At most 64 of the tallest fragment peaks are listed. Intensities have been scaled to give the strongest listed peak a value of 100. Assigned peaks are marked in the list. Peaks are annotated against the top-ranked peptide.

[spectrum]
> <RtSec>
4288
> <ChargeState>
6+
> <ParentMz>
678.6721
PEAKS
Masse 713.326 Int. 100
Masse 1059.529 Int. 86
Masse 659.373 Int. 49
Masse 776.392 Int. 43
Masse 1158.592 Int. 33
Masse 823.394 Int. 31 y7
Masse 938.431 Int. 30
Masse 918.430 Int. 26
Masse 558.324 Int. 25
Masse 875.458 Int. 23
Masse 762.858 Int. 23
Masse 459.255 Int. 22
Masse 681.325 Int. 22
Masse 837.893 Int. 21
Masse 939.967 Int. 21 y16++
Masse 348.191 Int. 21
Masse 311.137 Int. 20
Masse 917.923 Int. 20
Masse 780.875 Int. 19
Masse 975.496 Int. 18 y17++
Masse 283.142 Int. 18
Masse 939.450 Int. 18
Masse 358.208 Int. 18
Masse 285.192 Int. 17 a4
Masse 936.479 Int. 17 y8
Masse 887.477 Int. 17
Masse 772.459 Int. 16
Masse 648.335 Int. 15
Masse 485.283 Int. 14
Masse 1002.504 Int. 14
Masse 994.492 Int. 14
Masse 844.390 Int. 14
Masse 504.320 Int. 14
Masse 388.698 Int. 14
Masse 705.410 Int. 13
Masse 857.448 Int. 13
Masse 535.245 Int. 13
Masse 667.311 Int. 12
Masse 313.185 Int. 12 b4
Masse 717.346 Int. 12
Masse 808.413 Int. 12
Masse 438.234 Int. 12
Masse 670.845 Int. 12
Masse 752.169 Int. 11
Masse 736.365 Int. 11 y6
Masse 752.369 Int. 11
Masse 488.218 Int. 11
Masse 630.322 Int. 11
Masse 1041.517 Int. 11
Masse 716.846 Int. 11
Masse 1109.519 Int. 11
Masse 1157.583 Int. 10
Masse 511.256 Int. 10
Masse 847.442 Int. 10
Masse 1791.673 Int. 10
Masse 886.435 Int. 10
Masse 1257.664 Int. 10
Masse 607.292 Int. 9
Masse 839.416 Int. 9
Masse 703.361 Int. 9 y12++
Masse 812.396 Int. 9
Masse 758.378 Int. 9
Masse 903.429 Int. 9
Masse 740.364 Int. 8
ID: AAAVPVEFQEHHLSEVQNMASEEKLEQVLSSMKENK, about even

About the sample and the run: Taxon: Homo sapiens. The sample: strain: HEK293; material: cell lysate; extract: GFP-Trap affinity pull-down. The proteins were cleaved with trypsin. Tandem mass spectra were obtained on Q Exactive HF-X by means of HCD fragmentation.